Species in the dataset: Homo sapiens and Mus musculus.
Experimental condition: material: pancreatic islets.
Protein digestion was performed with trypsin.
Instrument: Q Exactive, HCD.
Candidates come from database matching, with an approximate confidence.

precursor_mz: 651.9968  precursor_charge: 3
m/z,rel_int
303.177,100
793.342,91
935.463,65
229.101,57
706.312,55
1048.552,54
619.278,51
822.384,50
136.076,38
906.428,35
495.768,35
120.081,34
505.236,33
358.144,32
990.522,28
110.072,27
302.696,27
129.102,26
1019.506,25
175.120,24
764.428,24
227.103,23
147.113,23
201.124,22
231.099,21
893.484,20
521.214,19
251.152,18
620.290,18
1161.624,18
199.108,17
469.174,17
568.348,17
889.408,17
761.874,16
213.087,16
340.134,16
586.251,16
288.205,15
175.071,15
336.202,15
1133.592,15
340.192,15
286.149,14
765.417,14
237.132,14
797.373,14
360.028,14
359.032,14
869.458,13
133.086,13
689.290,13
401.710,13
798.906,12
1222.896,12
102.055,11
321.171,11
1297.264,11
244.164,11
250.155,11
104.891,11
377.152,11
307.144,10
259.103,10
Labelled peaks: [(175.120, "y1+"), (303.177, "y2+"), (505.236, "y4+"), (619.278, "y5+"), (706.312, "y6+"), (793.342, "y7+"), (906.428, "y8+"), (1019.506, "y9+"), (798.906, "y14++"), (358.144, "b3+"), (586.251, "b5+"), (822.384, "b7+"), (935.463, "b8+"), (1048.552, "b9+"), (1161.624, "b10+"), (286.149, "y2-NH3+"), (689.290, "y6-NH3+"), (889.408, "y8-NH3+"), (340.134, "b3-H2O+"), (469.174, "b4-H2O+"), (229.101, "a2+"), (175.071, "int(SS)"), (201.124, "int(LS)"), (213.087, "int(TE-H2O)"), (231.099, "int(TE)"), (237.132, "int(VH)"), (251.152, "int(HI)"), (336.202, "int(VVH)"), (102.055, "immonium E"), (110.072, "immonium H")]
Interpretation: C[Pyro-carbamidomethyl]LTEVVHILLSSNSDQR
How sure: 70%
Observed mass: 1952.969 Da